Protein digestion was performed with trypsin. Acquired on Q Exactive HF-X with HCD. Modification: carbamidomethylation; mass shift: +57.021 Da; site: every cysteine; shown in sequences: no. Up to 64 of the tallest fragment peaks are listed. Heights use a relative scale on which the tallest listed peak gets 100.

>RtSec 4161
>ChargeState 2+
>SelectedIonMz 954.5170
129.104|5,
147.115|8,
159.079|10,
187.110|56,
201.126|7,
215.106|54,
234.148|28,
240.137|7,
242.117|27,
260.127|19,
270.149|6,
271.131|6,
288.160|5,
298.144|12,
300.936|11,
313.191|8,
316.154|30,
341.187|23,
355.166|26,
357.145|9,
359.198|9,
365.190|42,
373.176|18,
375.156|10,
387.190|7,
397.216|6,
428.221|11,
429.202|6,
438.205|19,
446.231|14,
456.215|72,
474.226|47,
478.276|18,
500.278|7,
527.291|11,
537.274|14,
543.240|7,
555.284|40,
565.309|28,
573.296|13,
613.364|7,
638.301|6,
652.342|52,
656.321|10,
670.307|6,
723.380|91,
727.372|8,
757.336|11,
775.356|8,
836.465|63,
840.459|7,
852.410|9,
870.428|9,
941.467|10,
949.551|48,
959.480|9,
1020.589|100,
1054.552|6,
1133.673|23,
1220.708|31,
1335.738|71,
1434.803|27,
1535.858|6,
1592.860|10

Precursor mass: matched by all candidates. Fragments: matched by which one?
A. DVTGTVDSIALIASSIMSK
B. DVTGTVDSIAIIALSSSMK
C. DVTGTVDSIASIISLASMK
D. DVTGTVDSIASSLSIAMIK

Choice A (DVTGTVDSIALIASSIMSK).

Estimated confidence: 99%
Annotation: 129.104 is y1-H2O, 147.115 is y1, 159.079 is internal-TG, 187.110 is a2, 201.126 is internal-VT, 215.106 is b2, 234.148 is y2, 242.117 is internal-TGT-H2O, 260.127 is internal-TGT, 288.160 is a3, 298.144 is b3-H2O, 316.154 is b3, 355.166 is b4-H2O, 359.198 is internal-VTGT, 365.190 is y3, 373.176 is b4, 387.190 is internal-DSIA, 446.231 is a5, 456.215 is b5-H2O, 474.226 is b5, 478.276 is y4, 555.284 is b6-H2O, 565.309 is y5, 573.296 is b6, 652.342 is y6, 670.307 is b7-H2O, 723.380 is y7, 775.356 is b8, 836.465 is y8, 870.428 is b9-H2O, 941.467 is b10-H2O, 949.551 is y9, 959.480 is b10, 1020.589 is y10, 1054.552 is b11-H2O, 1133.673 is y11, 1220.708 is y12, 1335.738 is y13, 1434.803 is y14, 1535.858 is y15